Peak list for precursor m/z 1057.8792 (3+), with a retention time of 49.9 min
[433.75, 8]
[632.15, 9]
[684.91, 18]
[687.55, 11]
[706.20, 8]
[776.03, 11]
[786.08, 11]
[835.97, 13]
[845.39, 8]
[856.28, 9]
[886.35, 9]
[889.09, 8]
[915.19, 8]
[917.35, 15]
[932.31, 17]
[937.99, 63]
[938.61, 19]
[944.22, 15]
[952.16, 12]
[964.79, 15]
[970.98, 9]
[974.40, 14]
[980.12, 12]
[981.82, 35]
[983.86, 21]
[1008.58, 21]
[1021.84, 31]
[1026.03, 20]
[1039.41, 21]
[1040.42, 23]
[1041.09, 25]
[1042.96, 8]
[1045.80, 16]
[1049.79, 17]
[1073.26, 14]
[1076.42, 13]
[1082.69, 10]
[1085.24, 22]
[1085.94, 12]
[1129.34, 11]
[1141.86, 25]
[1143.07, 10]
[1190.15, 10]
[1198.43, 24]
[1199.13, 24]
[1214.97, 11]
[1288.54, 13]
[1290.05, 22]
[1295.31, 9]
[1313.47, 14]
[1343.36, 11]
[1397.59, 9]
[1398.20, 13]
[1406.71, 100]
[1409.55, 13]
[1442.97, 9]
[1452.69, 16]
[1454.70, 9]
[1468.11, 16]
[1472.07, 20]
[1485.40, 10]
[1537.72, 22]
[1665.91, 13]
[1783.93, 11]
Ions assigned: y28^2 = 1406.71 | y28^3 = 937.99 | y29^3 = 981.82 | y20^2 = 1021.84 | y19^2 = 964.79 | y16^2 = 835.97 | y22^2 = 1085.94 | y13^2 = 687.55 | y17^2 = 886.35 | y18^2 = 915.19
Call: EVMPATFLIAGNVGTPEAVRELENAGADATK
How sure: 0.90
Next best: none found
PTMs: none; Precursor mass error: +7.6 ppm; Cleavages seen: 9 of 30; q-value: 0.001; From protein: GMP reductase (guaC, A0A2T5IK28); Protein positions: 135-165; Species: Trichococcus patagoniensis; Measured neutral mass: 3170.616 Da

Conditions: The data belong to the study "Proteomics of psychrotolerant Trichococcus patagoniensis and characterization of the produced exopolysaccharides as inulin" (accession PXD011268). The sample is from Trichococcus patagoniensis. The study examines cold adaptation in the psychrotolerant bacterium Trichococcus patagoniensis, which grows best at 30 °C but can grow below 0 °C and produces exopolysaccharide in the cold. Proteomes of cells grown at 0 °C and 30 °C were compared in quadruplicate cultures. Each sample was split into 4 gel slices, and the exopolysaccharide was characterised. The peptides result from digestion with trypsin. Mass spectrometer LTQ Orbitrap, fragmentation CID. Fragments were measured at unit resolution, so match them within 0.5 m/z.